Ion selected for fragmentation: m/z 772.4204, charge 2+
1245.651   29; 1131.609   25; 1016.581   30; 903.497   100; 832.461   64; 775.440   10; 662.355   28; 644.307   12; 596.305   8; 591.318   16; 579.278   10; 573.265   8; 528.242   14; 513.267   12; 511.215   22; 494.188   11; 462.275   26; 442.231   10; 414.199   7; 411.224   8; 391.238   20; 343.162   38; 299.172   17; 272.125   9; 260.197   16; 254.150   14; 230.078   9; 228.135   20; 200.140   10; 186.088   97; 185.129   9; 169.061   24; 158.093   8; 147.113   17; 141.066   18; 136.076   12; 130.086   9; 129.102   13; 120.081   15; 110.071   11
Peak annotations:
903.497 y9+
186.088 b2+
832.461 y8+
343.162 internal LND
1016.581 y10+
1245.651 y12+
662.355 y6+
462.275 y4+
1131.609 y11+
169.061 b2-NH3+
511.215 b5-NH3+
228.135 internal NL
391.238 y3+
299.172 b3+
147.113 y1+
591.318 y5+
260.197 y2+
528.242 b5+
129.102 y1-H2O+
775.440 y7+
200.140 internal NL-CO
272.125 internal AEA
185.129 internal IA
130.086 y1-NH3+
230.078 internal ND
158.093 a2+
414.199 internal NDIA
Match: ANLNDIAGLAEAMLK
P(correct): 90%
Alternatives: none in contention
Mods: none
Chemical formula: C66H114N18O22S
Explained intensity: 82%
Bonds covered: 13 of 14
Termini: one end was not made by the enzyme

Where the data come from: Protein digestion was performed with trypsin. Fragment ions were generated by HCD.